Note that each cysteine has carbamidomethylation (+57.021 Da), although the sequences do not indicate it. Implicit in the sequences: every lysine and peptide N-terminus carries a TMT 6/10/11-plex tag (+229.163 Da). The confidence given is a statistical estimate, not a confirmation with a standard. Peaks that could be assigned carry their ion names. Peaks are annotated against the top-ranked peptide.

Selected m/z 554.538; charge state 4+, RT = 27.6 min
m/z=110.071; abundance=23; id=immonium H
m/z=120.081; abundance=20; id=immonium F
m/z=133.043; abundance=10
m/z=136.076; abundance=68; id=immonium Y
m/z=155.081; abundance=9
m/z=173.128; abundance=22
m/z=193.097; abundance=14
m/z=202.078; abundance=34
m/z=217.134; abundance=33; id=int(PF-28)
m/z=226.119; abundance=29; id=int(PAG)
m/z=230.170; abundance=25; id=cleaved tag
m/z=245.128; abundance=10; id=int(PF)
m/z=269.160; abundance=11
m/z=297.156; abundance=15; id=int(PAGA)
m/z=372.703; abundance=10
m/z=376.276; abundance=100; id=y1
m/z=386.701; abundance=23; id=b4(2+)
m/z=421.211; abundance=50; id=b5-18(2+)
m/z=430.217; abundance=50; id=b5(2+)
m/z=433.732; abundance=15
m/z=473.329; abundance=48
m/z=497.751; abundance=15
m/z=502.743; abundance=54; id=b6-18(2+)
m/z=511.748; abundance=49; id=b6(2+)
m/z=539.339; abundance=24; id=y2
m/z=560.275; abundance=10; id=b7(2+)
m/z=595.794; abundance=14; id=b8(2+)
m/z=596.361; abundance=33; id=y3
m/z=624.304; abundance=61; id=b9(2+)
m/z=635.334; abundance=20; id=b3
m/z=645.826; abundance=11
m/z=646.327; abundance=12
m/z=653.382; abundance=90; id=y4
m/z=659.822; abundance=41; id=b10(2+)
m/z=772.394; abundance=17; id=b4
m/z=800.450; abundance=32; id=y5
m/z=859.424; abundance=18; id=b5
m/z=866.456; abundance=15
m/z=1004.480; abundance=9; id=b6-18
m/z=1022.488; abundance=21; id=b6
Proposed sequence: NQYHSYPAGAPFGGYK
Est. probability: 0.99
Modified residues: only the fixed ones; Formula: C98[13C]8H149N23[15N]2O27; Share of listed intensity explained: 81%; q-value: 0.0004; Termini: one end was not made by the enzyme; Order not fixed by the main ion series: N1-Y3

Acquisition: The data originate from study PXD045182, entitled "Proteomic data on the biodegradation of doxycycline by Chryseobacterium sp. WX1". Organism(s): Chryseobacterium sp. P567. Protease used: trypsin. MS2 spectra: HCD, acquired on Orbitrap Exploris 480.